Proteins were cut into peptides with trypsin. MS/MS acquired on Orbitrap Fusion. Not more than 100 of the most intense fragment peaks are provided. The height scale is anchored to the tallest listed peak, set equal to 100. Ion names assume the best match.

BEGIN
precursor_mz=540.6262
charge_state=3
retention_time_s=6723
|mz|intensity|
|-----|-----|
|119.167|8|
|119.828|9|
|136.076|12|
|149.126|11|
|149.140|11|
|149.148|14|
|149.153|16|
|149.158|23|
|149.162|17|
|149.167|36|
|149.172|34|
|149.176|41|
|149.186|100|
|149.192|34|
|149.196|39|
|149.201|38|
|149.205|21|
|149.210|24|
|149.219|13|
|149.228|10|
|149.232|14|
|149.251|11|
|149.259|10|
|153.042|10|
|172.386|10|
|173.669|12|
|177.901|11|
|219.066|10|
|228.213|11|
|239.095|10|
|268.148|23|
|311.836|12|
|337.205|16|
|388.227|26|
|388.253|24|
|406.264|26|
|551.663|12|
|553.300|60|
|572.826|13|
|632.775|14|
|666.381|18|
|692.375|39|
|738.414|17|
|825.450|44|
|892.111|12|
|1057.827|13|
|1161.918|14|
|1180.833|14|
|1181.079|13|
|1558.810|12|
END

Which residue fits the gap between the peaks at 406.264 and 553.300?
The spacing comes out at 147.036. That corresponds to methionine (M) with oxidation, residue mass 147.035.

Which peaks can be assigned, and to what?
mz,ion
136.076,Imm-Y
406.264,b1
553.300,b2
666.381,b3
738.414,y6
825.450,y7

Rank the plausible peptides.
(+304.21)-TM(+15.99)LESSSYLIR
Confidence in the match: high, 99%
Not ruled out: none close

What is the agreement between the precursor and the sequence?
With a calculated m/z of 540.6260, the error comes to +0.4 ppm.

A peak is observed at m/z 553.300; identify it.
m/z 553.300 is assigned as b2, that is, the first 2 residues (TM), charge 1+.